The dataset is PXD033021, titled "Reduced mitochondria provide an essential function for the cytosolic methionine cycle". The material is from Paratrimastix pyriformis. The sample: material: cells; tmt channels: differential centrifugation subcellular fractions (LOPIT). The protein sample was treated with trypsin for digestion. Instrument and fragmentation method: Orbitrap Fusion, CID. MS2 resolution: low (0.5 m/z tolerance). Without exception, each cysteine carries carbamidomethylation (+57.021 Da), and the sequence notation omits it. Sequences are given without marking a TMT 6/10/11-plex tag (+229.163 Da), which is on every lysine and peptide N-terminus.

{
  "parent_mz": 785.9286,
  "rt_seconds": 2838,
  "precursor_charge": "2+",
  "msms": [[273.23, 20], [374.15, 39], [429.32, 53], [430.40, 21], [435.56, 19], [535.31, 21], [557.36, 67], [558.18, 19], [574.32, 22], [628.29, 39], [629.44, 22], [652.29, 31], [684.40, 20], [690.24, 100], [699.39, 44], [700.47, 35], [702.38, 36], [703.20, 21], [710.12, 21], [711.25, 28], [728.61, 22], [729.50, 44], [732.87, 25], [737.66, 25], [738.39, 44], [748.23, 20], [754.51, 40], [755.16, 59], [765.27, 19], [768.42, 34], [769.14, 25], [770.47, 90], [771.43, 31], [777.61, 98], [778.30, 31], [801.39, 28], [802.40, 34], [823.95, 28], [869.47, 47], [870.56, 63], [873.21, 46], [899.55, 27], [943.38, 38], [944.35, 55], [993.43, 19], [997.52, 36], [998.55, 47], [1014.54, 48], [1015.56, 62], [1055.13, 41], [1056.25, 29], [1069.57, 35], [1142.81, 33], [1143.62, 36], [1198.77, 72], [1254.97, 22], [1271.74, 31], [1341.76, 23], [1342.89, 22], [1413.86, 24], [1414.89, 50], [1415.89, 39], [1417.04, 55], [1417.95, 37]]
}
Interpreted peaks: 273.23 -> a1, 374.15 -> y3, 429.32 -> b2, 430.40 -> b2 13C, 557.36 -> b3, 558.18 -> b3 13C, 574.32 -> y5, 628.29 -> b4, 684.40 -> y6-H2O, 699.39 -> b5, 702.38 -> y6, 703.20 -> y6 13C, 770.47 -> b6, 771.43 -> b6 13C, 801.39 -> y7, 869.47 -> b7, 943.38 -> y9, 997.52 -> b8, 1014.54 -> y10, 1142.81 -> y11
First choice: AQQAAAVQAEQAR, 0.99
PTMs: only the fixed ones
Elemental formula: C62[13C]4H112N21[15N]O22
Mass error: +0.0 ppm
Matched intensity: 31%
Cleavages seen: 8 of 12
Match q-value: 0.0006
Source protein: Uncharacterized protein (PAPYR_629, A0ABQ8UZ27)
Order taken from the database: A1-Q2, A9-E10, Q11-R13